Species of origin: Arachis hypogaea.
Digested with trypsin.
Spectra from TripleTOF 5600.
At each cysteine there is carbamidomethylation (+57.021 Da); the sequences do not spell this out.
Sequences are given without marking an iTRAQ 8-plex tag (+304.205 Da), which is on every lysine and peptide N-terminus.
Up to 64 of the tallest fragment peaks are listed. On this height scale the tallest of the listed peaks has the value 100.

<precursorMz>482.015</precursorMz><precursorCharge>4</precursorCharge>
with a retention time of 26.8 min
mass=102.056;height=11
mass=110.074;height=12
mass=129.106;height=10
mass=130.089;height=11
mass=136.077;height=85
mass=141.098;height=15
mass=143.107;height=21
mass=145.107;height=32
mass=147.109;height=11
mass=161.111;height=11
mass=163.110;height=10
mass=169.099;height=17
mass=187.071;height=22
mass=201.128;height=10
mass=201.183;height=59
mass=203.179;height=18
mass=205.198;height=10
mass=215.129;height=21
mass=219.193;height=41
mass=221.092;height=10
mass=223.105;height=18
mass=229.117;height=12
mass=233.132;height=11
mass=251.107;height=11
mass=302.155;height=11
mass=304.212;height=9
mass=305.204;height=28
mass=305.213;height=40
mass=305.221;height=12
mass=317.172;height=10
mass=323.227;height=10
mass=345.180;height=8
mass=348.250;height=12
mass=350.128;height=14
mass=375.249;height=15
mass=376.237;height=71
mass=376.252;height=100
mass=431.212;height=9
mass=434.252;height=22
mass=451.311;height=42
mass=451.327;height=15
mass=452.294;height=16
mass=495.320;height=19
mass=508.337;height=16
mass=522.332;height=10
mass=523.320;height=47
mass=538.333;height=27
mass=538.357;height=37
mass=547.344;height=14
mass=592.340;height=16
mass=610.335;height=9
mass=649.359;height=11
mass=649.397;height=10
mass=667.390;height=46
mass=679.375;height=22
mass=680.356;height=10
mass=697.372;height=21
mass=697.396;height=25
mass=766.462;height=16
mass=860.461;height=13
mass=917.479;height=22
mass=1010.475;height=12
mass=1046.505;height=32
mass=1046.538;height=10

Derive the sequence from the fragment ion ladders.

The precursor at m/z 482.015, charge 4+, has a neutral mass of 1924.031 Da.

We read the y series from the C-terminus, starting from water plus a proton (19.018):
y1 451.311: +432.293 = K(+304.21)
y2 538.357: +87.046 = S
y3 667.390: +129.033 = E
y4 766.462: +99.072 = V
Last y ion to whole peptide (MH+): 1158.58 = an unresolved gap

b series from the N-terminal end, starting value H+ (1.007):
b1 376.252: +375.245 = A with the terminal +304.21
b2 523.320: +147.068 = F
b3 610.335: +87.015 = S
b4 697.372: +87.037 = S
b(n) 1046.505: +349.133 = perhaps W + Y (order unknown)

Between the cleavages of b 1046.505 and y 766.462, by the precursor mass: 113.08 = L/I

So far the sequence reads AFSS[gap 349.133]LVESK, with masses in place of the unread parts. Each L may be isoleucine.

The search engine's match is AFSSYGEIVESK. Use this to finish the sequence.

YGE weighs 349.127, for the gap of 349.133.
Whole peptide: calculated 1924.040 Da, measured 1924.031.

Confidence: 0.99
Fragment ions: 376.252 b1, 136.077 immonium Y, 523.320 b2, 667.390 y3, 451.311 y1, 305.213 intact tag, 538.357 y2, 1046.505 b7, 187.071 GE internal, 679.375 b4-18, 917.479 b6, 697.372 b4, 495.320 a2, 223.105 SY-28 internal, 592.340 b3-18, 766.462 y4, 860.461 b5, 348.250 a1, 229.117 VE internal, 102.056 immonium E, 251.107 SY internal, 649.359 y9-18^2, 649.397 y3-18, 201.128 VE-28 internal, 221.092 YG internal, 610.335 b3